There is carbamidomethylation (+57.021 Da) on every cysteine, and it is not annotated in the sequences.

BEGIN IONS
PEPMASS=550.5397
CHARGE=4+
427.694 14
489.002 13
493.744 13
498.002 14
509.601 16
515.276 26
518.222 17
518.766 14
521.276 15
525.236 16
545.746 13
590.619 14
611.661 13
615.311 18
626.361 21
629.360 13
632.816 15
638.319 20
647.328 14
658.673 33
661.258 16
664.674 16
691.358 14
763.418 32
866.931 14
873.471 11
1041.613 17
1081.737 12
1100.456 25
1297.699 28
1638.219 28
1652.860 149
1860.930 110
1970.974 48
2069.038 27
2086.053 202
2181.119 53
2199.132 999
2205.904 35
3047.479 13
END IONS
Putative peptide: LPQPSDQHFTSVVHQK(hib)HK
Est. probability: 0.30
Could also be: LPQPSDQHFTSVVHQKHK(hib), probability 0.10
These differ only in where the modification sits.
Interpreted peaks (first sequence): y_16⁴⁺ = 498.002 | y_12³⁺ = 521.276 | y_4 = 626.361 | b_6 = 638.319 | y_5 = 763.418 | y_15 = 1860.930 | y_16-H2O = 1970.974 | y_17-NH3 = 2069.038 | y_17 = 2086.053 | precursor = 2199.132

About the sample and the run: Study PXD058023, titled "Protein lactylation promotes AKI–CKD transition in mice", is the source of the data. Sample origin: Mus musculus. Conditions of this sample: material: kidney. Peptides were generated by digestion with trypsin. MS used: timsTOF Pro. Where isotope peaks gave a fragment's charge, it was converted to its singly charged m/z.